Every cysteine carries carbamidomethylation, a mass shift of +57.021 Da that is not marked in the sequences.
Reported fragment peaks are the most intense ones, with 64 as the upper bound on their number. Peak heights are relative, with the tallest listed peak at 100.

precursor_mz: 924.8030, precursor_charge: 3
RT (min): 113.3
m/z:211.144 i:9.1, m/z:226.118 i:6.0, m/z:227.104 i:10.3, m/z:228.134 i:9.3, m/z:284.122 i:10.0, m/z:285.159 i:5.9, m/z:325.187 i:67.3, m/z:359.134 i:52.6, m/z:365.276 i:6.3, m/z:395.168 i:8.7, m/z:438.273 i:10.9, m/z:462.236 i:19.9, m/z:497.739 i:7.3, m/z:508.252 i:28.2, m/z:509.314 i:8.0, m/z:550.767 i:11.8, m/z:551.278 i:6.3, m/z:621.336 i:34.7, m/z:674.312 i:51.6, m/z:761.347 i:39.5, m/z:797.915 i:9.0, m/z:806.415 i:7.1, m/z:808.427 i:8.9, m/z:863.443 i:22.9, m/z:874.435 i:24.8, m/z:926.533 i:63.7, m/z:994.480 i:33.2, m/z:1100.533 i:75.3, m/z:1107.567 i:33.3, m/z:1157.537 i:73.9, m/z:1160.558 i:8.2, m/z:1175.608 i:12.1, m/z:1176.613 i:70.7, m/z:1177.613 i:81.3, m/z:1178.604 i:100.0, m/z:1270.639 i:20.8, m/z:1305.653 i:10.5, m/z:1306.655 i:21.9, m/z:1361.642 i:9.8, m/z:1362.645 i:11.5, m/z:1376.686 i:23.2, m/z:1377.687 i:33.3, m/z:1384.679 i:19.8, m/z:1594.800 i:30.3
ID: AADHILGQGMLAPLNLGPEISPDWEK 0.99
Formula: C124H194N32O38S
Precursor error: -2.9 ppm
Matched intensity: 67%
Backbone bonds with an ion: 16 of 25
Organism: Paracoccus denitrificans
Residues the ladder does not order: A1-H4, G7-Q8, P13-L14, P18-E19, P22-D23, W24-K26
Identified fragments: {"1178.604": "b12", "1100.533": "y9", "1157.537": "y10", "325.187": "int. PLN", "674.312": "y5", "761.347": "y6", "621.336": "b6", "1107.567": "b11", "994.480": "b10", "1594.800": "y14", "508.252": "b5", "874.435": "y7", "863.443": "b9", "1306.655": "y24-H2O²⁺", "1270.639": "y11", "462.236": "y3", "1384.679": "y12", "550.767": "y9²⁺", "438.273": "int. PLNL", "227.104": "int. PE", "284.122": "int. GPE", "228.134": "int. LN", "211.144": "int. PL", "797.915": "y14²⁺", "808.427": "b16²⁺", "395.168": "b4", "497.739": "b10²⁺", "806.415": "b8", "285.159": "int. NLG"}

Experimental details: The sample originates from Paracoccus denitrificans PD1222. Conditions of this sample: strain: PD1222; material: cells; time: mid-exponential phase; extract: SDS lysate, tryptic peptides (SP3). The digestion used trypsin. The mass spectrometer used for acquisition was Q Exactive.